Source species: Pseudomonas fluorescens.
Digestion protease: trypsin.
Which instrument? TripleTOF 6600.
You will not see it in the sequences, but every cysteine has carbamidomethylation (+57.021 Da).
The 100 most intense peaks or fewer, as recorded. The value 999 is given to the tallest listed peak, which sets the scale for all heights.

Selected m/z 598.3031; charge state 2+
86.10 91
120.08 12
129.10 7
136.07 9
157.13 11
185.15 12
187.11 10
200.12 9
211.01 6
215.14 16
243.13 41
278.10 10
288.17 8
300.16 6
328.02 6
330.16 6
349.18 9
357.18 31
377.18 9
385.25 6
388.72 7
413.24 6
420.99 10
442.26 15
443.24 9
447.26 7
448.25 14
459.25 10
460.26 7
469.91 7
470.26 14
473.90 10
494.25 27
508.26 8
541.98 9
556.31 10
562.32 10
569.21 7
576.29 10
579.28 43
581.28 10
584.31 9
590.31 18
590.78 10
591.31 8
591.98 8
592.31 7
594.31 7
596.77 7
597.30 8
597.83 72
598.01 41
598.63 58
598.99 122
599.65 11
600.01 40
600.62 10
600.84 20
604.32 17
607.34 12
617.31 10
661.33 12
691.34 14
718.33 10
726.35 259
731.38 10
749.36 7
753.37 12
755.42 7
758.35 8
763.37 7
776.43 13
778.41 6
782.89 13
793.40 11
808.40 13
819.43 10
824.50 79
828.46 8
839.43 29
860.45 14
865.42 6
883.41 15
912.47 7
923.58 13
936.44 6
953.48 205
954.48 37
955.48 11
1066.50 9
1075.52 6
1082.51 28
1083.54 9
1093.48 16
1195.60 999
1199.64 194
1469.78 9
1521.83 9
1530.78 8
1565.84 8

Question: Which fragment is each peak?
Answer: 86.10 L/I immonium, 120.08 F immonium, 129.10 y_1-H2O, 215.14 a_2, 243.13 b_2, 357.18 b_3, 442.26 a_4, 448.25 y_4, 470.26 b_4, 579.28 y_5, 726.35 y_6, 839.43 y_7, 936.44 y_8-NH3, 953.48 y_8, 954.48 y_8 iso1, 955.48 y_8 iso2, 1082.51 y_9, 1195.60 p

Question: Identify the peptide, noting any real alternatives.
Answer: LENIFMVDSK
ID confidence: 0.99

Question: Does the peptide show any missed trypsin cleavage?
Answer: None present.